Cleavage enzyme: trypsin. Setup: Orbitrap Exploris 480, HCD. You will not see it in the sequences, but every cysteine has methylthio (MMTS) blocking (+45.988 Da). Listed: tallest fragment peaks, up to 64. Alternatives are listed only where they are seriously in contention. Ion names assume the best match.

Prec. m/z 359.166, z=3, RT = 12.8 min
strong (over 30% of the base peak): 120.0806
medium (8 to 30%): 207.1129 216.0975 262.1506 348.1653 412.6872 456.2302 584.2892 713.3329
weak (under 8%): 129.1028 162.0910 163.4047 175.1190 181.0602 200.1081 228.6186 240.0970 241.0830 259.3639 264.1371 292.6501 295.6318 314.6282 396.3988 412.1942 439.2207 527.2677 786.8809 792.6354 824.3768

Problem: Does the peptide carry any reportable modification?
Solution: No, nothing to report.

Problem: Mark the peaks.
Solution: 120.08: Imm-F | 175.12: y1 | 200.11: y3++ | 207.11: a2 | 216.10: SQ internal | 228.62: y4++ | 262.15: y2 | 264.14: y5++ | 292.65: y6++ | 348.17: y7-H2O++ | 412.19: y8-H2O++ | 412.69: y8-NH3++ | 456.23: y4 | 527.27: y5 | 584.29: y6 | 713.33: y7

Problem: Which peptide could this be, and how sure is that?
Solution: FSQEGAGHSR (99%)

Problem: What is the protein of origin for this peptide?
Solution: Uncharacterized protein (AXG93_1520s1430, A0A176VGD1), residues 308 to 317; it is shared, with other genes numbering 1.

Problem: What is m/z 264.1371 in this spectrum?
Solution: The ion at m/z 264.1371 is y5++, corresponding to the last 5 residues (AGHSR), charge 2+.